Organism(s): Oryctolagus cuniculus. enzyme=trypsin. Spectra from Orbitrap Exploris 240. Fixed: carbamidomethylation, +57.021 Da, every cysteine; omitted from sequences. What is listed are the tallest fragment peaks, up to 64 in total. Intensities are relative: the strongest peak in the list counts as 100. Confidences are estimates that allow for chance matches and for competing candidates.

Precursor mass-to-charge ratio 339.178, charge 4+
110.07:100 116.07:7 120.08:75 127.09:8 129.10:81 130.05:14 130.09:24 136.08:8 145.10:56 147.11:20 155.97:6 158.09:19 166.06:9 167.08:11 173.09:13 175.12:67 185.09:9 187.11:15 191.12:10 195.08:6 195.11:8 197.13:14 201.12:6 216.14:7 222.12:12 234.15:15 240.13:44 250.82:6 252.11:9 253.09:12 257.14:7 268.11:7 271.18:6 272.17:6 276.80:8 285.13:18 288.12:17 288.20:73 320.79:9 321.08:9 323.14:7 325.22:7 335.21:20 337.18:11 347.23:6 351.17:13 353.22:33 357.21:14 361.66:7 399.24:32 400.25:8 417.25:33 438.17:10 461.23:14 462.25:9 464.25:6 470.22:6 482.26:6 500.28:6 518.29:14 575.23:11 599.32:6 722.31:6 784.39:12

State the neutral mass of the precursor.
1352.683 Da; that is (m/z − 1.00728) times 4.

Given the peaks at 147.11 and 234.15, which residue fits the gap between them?
A gap of 87.04 fits serine (S), residue mass 87.03.

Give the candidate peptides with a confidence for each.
{"ITAFHNAHDLSK": "99%"}

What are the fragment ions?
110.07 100 immonium H
116.07 7 n/a
120.08 75 immonium F
127.09 8 n/a
129.10 81 y1-H2O
130.05 14 n/a
130.09 24 y1-NH3
136.08 8 n/a
145.10 56 n/a
147.11 20 y1
155.97 6 n/a
158.09 19 n/a
166.06 9 n/a
167.08 11 n/a
173.09 13 n/a
175.12 67 n/a
185.09 9 n/a
187.11 15 n/a
191.12 10 n/a
195.08 6 n/a
195.11 8 n/a
197.13 14 b2-H2O
201.12 6 n/a
216.14 7 y2-H2O
222.12 12 n/a
234.15 15 y2
240.13 44 n/a
250.82 6 n/a
252.11 9 n/a
253.09 12 n/a
257.14 7 n/a
268.11 7 n/a
271.18 6 n/a
272.17 6 n/a
276.80 8 n/a
285.13 18 n/a
288.12 17 n/a
288.20 73 n/a
320.79 9 n/a
321.08 9 n/a
323.14 7 internal HNA
325.22 7 n/a
335.21 20 n/a
337.18 11 n/a
347.23 6 y3
351.17 13 n/a
353.22 33 n/a
357.21 14 n/a
361.66 7 n/a
399.24 32 n/a
400.25 8 n/a
417.25 33 n/a
438.17 10 internal NAHD
461.23 14 y8++
462.25 9 y4
464.25 6 n/a
470.22 6 internal AFHN
482.26 6 n/a
500.28 6 n/a
518.29 14 n/a
575.23 11 n/a
599.32 6 y5
722.31 6 n/a
784.39 12 y7

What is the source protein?
Cohesin subunit SA (STAG2, B7NZG9), residues 694 to 705.

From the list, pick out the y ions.
y1, y2, y3, y4, y5, y7 and y8.

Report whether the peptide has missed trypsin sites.
There are none.

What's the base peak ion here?
The peak at m/z 110.07 is immonium H: the immonium ion of histidine.